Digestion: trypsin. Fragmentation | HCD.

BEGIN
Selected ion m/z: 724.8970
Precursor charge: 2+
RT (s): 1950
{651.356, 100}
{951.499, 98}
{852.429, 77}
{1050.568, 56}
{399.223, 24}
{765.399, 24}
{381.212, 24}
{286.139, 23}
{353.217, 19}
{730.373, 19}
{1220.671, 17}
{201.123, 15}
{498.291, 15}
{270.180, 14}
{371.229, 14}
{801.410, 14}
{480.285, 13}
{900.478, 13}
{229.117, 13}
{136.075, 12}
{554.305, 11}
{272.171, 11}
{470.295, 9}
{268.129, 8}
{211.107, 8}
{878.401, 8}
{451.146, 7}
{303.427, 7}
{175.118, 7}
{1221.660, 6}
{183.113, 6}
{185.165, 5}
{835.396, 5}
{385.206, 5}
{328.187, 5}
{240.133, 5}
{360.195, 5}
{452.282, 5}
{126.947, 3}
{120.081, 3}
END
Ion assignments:
175.118	y1
272.171	y2
554.305	y5
651.356	y6
765.399	y7
852.429	y8
951.499	y9
1050.568	y10
1220.671	y12
229.117	b2
286.139	b3
399.223	b4
498.291	b5
835.396	y8-NH3
211.107	b2-H2O
268.129	b3-H2O
381.212	b4-H2O
480.285	b5-H2O
201.123	a2
371.229	a4
470.295	a5
270.180	int VGL
Leading candidate: EVGLVVSNPPNAPR 99%
Mods: none
Calculated monoisotopic mass: 1447.7783 Da
Precursor mass error: +0.8 ppm
Backbone bonds with an ion: 10 of 13
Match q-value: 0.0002
Order taken from the database: E1-V2, P10-A12